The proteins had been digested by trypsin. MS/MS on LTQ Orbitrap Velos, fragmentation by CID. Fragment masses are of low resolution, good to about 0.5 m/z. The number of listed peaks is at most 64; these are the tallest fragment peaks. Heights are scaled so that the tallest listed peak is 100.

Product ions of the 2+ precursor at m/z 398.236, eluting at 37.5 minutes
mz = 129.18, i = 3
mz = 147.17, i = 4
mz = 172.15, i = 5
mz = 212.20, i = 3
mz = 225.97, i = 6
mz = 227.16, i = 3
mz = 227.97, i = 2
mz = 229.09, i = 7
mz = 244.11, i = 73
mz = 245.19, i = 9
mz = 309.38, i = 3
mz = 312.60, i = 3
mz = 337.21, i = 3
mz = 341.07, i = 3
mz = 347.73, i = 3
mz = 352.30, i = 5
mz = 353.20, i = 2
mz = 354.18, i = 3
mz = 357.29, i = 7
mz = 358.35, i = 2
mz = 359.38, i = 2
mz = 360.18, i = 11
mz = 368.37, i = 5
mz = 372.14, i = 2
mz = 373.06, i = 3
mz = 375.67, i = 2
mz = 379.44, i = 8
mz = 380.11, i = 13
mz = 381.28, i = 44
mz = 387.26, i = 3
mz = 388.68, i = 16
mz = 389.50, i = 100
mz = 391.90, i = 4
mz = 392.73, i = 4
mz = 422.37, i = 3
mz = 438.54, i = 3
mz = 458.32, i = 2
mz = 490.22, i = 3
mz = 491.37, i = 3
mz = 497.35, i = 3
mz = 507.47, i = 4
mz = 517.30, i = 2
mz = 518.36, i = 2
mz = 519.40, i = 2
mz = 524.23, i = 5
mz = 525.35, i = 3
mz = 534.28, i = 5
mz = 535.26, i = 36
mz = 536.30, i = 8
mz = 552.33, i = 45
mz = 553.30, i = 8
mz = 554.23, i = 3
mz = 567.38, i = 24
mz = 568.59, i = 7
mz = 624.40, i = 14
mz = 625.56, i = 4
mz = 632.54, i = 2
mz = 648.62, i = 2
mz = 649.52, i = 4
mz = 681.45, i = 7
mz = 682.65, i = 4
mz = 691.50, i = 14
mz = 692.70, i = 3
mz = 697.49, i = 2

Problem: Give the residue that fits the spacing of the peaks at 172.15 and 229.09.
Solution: The gap is 56.94, which matches glycine (G), residue mass 57.02.

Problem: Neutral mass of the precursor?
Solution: Neutral mass: 794.457 Da; formula: (m/z − 1.00728) × 2.

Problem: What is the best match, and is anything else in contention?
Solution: NGGPLIPK (prob. 0.99)

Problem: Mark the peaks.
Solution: 147.17 -> y1; 172.15 -> b2; 229.09 -> b3; 244.11 -> y2; 357.29 -> y3; 358.35 -> y3+i; 389.50 -> precursor-H2O^2; 534.28 -> b6-H2O; 535.26 -> b6-NH3; 536.30 -> b6-NH3+i; 552.33 -> b6; 553.30 -> b6+i; 567.38 -> y5; 624.40 -> y6; 625.56 -> y6+i; 681.45 -> y7

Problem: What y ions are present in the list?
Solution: y1, y2, y3, y5, y6 and y7.